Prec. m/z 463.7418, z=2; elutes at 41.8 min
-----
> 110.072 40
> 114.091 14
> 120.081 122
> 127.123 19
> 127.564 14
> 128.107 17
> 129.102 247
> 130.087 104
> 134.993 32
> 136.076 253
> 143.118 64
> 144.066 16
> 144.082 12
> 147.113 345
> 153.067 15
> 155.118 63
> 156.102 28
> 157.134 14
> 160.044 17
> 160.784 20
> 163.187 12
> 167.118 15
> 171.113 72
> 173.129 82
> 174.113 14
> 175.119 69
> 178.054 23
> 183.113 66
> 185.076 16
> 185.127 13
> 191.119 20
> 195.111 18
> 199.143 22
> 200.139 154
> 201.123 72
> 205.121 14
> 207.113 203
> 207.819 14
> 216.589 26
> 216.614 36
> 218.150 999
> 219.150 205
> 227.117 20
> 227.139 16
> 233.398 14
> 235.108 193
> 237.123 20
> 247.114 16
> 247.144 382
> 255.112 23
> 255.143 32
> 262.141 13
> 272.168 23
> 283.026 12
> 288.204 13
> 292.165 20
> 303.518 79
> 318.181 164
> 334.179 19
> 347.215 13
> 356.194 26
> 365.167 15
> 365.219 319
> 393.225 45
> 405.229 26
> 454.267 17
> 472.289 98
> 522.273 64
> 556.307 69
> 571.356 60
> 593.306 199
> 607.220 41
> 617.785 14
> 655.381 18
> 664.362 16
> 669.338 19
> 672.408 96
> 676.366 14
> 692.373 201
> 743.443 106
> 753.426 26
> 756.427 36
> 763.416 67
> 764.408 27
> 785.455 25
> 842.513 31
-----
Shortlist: {"YAVAEAFR": 0.99}
Chemical formula: C43H63N11O12
Error: +3.5 ppm
Cleavages seen: 6 of 7
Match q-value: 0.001
Precursor neutral mass: 925.469 Da
Order not fixed by the main ion series: A6-F7
Peak assignments: [(120.081, "immonium F"), (136.076, "immonium Y"), (175.119, "y1"), (207.113, "a2"), (235.108, "b2"), (334.179, "b3"), (393.225, "y3"), (522.273, "y4"), (593.306, "y5"), (692.373, "y6"), (763.416, "y7")]

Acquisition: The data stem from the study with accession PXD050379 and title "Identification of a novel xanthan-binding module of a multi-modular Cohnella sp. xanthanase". Material from Cohnella sp. was analysed. The sample: strain: 56 VKM B-36720; genome: JAZDQE000000000; material: culture supernatant (secretome); extract: in-gel tryptic digest. Protease: trypsin. Instrument: Q Exactive HF (fragmentation by HCD).